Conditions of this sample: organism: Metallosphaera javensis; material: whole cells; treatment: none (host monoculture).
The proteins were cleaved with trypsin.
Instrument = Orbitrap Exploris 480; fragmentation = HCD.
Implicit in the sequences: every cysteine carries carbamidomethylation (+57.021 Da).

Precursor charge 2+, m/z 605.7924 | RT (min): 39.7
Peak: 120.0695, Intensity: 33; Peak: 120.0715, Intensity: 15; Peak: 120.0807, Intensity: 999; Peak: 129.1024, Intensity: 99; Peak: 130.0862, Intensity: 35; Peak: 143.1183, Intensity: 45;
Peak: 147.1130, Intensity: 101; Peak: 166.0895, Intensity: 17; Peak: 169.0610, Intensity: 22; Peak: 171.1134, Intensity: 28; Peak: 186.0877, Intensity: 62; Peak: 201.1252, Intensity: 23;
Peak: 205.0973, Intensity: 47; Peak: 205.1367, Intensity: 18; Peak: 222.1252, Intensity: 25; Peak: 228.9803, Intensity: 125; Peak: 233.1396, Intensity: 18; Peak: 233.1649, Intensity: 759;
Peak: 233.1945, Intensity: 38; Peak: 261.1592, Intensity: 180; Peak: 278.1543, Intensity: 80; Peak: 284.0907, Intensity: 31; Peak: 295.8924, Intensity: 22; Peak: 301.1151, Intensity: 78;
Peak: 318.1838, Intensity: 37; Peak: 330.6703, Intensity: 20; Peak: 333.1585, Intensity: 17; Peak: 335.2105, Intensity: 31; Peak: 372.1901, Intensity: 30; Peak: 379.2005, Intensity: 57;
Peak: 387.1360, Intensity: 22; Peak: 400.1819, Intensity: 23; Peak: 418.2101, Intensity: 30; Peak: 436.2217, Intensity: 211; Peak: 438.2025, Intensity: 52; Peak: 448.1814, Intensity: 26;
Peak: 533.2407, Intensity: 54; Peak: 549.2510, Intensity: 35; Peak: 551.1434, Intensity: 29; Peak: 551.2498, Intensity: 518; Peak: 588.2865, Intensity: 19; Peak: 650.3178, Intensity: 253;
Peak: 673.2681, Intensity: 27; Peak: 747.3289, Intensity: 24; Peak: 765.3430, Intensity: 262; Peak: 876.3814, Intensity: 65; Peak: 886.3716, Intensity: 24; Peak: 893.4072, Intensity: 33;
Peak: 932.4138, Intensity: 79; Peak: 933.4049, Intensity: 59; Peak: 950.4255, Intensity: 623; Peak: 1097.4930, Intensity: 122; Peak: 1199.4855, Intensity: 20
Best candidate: LFGQDVDGTMK
Posterior probability: 90%
Next best: IFGQDVDGTMK, probability 10%
I/L variants: identical fragment masses.
Formula: C52H83N13O18S
Precursor mass error: +0.2 ppm
Measured neutral mass: 1209.570 Da
Order taken from the database: none
Explained peaks for the first candidate:
120.0807 → immonium F
129.1024 → y1-H2O
130.0862 → y1-NH3
147.1130 → y1
186.0877 → int. GQ
205.0973 → int. FG
233.1649 → a2
261.1592 → b2
278.1543 → y2
301.1151 → int. GQD
318.1838 → b3
333.1585 → int. FGQ
379.2005 → y3
400.1819 → int. GQDV
418.2101 → y4-H2O
436.2217 → y4
438.2025 → y8-H2O^2
448.1814 → int. FGQD
533.2407 → y5-H2O
549.2510 → y10^2
551.2498 → y5
650.3178 → y6
747.3289 → y7-H2O
765.3430 → y7
876.3814 → y8-NH3
893.4072 → y8
932.4138 → y9-H2O
933.4049 → y9-NH3
950.4255 → y9
1097.4930 → y10